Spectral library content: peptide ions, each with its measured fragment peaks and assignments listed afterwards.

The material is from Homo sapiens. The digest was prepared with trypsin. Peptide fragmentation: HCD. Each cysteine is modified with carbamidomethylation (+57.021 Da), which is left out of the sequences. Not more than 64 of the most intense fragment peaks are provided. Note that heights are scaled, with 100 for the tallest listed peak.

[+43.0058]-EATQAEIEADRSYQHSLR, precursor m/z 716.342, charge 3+
peak 155.081 I=4 = int. AT-18
peak 173.056 I=73 = b1
peak 173.091 I=6 = int. AT
peak 173.129 I=4 = int. SL-28
peak 175.119 I=34 = y1
peak 183.076 I=5 = int. AE-18
peak 186.087 I=5
peak 187.071 I=4 = int. AD
peak 195.076 I=5
peak 201.087 I=5 = int. AE
peak 201.123 I=9 = int. SL
peak 212.102 I=8 = int. TQ-18
peak 230.113 I=9 = int. TQ
peak 243.133 I=4 = int. EI
peak 244.092 I=43 = b2
peak 260.139 I=4
peak 266.112 I=4
peak 275.223 I=3
peak 283.141 I=18 = int. ATQ-18
peak 288.135 I=5
peak 296.625 I=4
peak 299.135 I=7
peak 301.151 I=8 = int. ATQ
peak 327.129 I=19 = b3-18
peak 331.220 I=5
peak 345.143 I=14 = b3
peak 375.234 I=5 = y3
peak 385.219 I=4
peak 398.192 I=4
peak 433.271 I=6
peak 493.279 I=4
peak 506.773 I=7
peak 512.293 I=8 = y4
peak 515.272 I=4
peak 523.778 I=44 = y8^2+
peak 542.305 I=5
peak 595.964 I=5
peak 616.809 I=23 = y10^2+
peak 622.344 I=4 = y5-18
peak 633.298 I=4
peak 672.319 I=4 = y11-18^2+
peak 674.362 I=6
peak 681.328 I=28 = y11^2+
peak 724.272 I=6
peak 737.876 I=47 = y12^2+
peak 793.891 I=7
peak 802.391 I=49 = y13^2+
peak 837.910 I=100 = y14^2+
peak 890.446 I=9 = y7
peak 892.937 I=18 = y15-18^2+
peak 893.432 I=35 = y15-17^2+
peak 901.938 I=35 = y15^2+
peak 915.500 I=21
peak 940.516 I=25
peak 952.465 I=25 = y16^2+
peak 952.962 I=48 = y16^2+ M+1
peak 979.983 I=7
peak 987.985 I=35 = y17^2+
peak 988.474 I=29
peak 1041.386 I=6
peak 1493.726 I=5
peak 1563.142 I=5
peak 1832.539 I=5
Probability: 0.99

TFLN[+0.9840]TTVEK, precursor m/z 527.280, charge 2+
peak 120.081 I=11 = imm. F
peak 129.103 I=5 = y1-18
peak 133.271 I=1
peak 169.138 I=2
peak 200.140 I=4
peak 203.121 I=2
peak 214.762 I=2
peak 216.553 I=2
peak 221.130 I=100 = a2
peak 221.151 I=4
peak 223.709 I=2
peak 249.125 I=33 = b2
peak 257.063 I=3
peak 276.157 I=3 = y2
peak 290.200 I=2
peak 325.004 I=6
peak 358.008 I=5
peak 362.128 I=2
peak 375.226 I=3 = y3
peak 442.969 I=3
peak 454.956 I=3
peak 577.324 I=13 = y5
peak 692.349 I=18 = y6
peak 755.281 I=3
peak 805.435 I=57 = y7
peak 866.979 I=3
peak 1051.494 I=3
Probability: 0.99

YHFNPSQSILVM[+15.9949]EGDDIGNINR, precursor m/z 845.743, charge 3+
peak 204.086 I=7
peak 274.092 I=5
peak 277.086 I=10 = int. M[+15.9949]E
peak 289.161 I=21 = y2
peak 299.138 I=10
peak 301.129 I=21 = b2
peak 313.152 I=6 = int. PSQ
peak 364.659 I=6 = b6-18^2+
peak 376.150 I=6
peak 402.245 I=6 = y3
peak 437.694 I=5 = b7^2+
peak 448.194 I=7 = b3
peak 449.134 I=5 = int. M[+15.9949]EGD
peak 472.205 I=42 = b8-18^2+
peak 481.212 I=33 = b8^2+
peak 489.234 I=7 = int. LVM[+15.9949]E
peak 516.289 I=22 = y4
peak 519.742 I=6
peak 528.745 I=34 = b9-18^2+
peak 538.077 I=23
peak 538.255 I=9
peak 562.242 I=29 = b4
peak 564.165 I=11
peak 573.310 I=100 = y5
peak 594.291 I=9 = b10^2+
peak 625.281 I=22 = y11^2+
peak 625.774 I=9
peak 643.835 I=7 = b11^2+
peak 686.397 I=47 = y6
peak 746.331 I=7 = b6
peak 801.421 I=35 = y7
peak 805.363 I=7
peak 824.736 I=7
peak 837.412 I=28
peak 872.495 I=8
peak 874.381 I=22 = b7
peak 890.728 I=8
peak 905.459 I=8
peak 909.613 I=7
peak 916.450 I=23 = y8
peak 943.407 I=43 = b8-18
peak 961.417 I=47 = b8
peak 973.468 I=97 = y9
peak 981.488 I=8
peak 983.729 I=6
peak 1056.488 I=31 = b9-18
peak 1057.496 I=31 = b9-18 M+1
peak 1074.495 I=58 = b9
peak 1102.513 I=85 = y10
peak 1170.574 I=8 = b10-17
peak 1185.551 I=34 = y11-64
peak 1187.588 I=65 = b10
peak 1200.616 I=8
peak 1244.608 I=10
peak 1249.546 I=80 = y11
peak 1284.610 I=12 = y12-64
peak 1286.662 I=51 = b11
peak 1288.613 I=9
peak 1348.612 I=31 = y12
peak 1461.701 I=28 = y13
peak 1464.709 I=25
peak 1661.864 I=8
peak 1906.900 I=8
peak 2228.834 I=8
Probability: 0.99

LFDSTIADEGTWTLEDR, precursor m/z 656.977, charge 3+
peak 120.081 I=37 = imm. F
peak 130.065 I=22
peak 132.081 I=8
peak 159.077 I=4 = int. GT
peak 159.092 I=42 = imm. W
peak 175.119 I=28 = y1
peak 187.071 I=10 = int. AD
peak 187.087 I=3
peak 187.144 I=13 = int. TI-28
peak 203.067 I=3 = int. DS
peak 215.139 I=6 = int. TI
peak 233.165 I=74 = a2
peak 245.076 I=10 = int. DE
peak 260.141 I=4 = int. TW-28
peak 261.160 I=27 = b2
peak 263.103 I=5 = int. FD
peak 268.093 I=9
peak 284.161 I=9
peak 286.103 I=19 = int. DST-18
peak 288.137 I=6 = int. TW
peak 290.146 I=35 = y2
peak 300.156 I=4 = int. IAD
peak 302.098 I=4 = int. DEG
peak 304.114 I=6 = int. DST
peak 316.114 I=5 = int. ADE
peak 350.134 I=4 = int. FDS
peak 376.187 I=17 = b3
peak 399.188 I=13
peak 401.184 I=4
peak 401.691 I=7 = y6-17^2+
peak 410.209 I=4
peak 415.160 I=4
peak 417.199 I=7 = int. DSTI
peak 419.188 I=50 = y3
peak 452.217 I=3 = y7-17^2+
peak 456.177 I=4
peak 463.220 I=4 = b4
peak 470.225 I=4
peak 474.184 I=3
peak 480.234 I=4 = y8-18^2+
peak 488.236 I=4
peak 528.246 I=6
peak 532.273 I=65 = y4
peak 546.257 I=9 = b5-18
peak 564.266 I=6 = b5
peak 615.316 I=4 = y5-18
peak 633.321 I=100 = y5
peak 637.788 I=4 = y11-18^2+
peak 641.329 I=6
peak 659.340 I=9 = b6-18
peak 660.354 I=3
peak 677.351 I=6 = b6
peak 694.328 I=4 = y12-18^2+
peak 801.390 I=7 = y6-18
peak 819.399 I=47 = y6
peak 863.416 I=4 = b8
peak 920.448 I=7 = y7
peak 959.458 I=20 = y8-18
peak 977.468 I=14 = y8
peak 1070.496 I=4
peak 1088.500 I=10 = y9-18
peak 1132.519 I=4 = b11-18
peak 1203.527 I=15 = y10-18
peak 1274.565 I=20 = y11-18
Probability: 0.99

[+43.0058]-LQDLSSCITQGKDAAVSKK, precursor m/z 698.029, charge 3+
peak 147.112 I=36 = y1
peak 157.097 I=67 = b1
peak 174.124 I=14
peak 175.119 I=12
peak 181.060 I=7
peak 185.165 I=13
peak 201.123 I=33 = int. LS
peak 205.100 I=8
peak 216.134 I=65 = int. SK
peak 226.082 I=12
peak 227.066 I=10
peak 234.082 I=7
peak 234.103 I=12
peak 240.133 I=11
peak 242.150 I=49 = int. AAV
peak 244.093 I=87 = int. QD
peak 246.127 I=8
peak 248.069 I=25 = int. SC
peak 268.129 I=23 = b2-17
peak 275.207 I=10 = y2
peak 276.165 I=9
peak 285.155 I=25 = b2
peak 317.091 I=11
peak 339.168 I=8
peak 340.151 I=10
peak 357.177 I=100 = int. QDL
peak 362.239 I=63 = y3
peak 383.155 I=12 = b3-17
peak 400.181 I=45 = b3
peak 427.181 I=7
peak 448.188 I=8 = int. LSSC
peak 461.310 I=10 = y4
peak 515.283 I=89
peak 532.348 I=8 = y5
peak 542.295 I=10
peak 563.212 I=8
peak 566.818 I=24 = y11^2+
peak 581.249 I=8
peak 603.384 I=42 = y6
peak 639.993 I=7
peak 640.332 I=13
peak 672.327 I=9
peak 674.422 I=7
peak 703.375 I=14 = y13^2+
peak 718.409 I=27 = y7
peak 746.894 I=59 = y14^2+
peak 757.408 I=9
peak 772.408 I=7
peak 782.401 I=8
peak 790.409 I=84 = y15^2+
peak 809.455 I=21
peak 846.504 I=8 = y8
peak 846.954 I=43 = y16^2+
peak 895.953 I=28 = y17-17^2+
peak 903.525 I=53 = y9
peak 904.472 I=45 = y17^2+
peak 951.485 I=8
peak 959.985 I=32 = y18-17^2+
peak 960.470 I=23
peak 968.485 I=9 = y18^2+
peak 1014.552 I=10 = y10-17
peak 1031.595 I=8 = y10
peak 1132.628 I=63 = y11
peak 1245.722 I=12 = y12
Probability: 0.99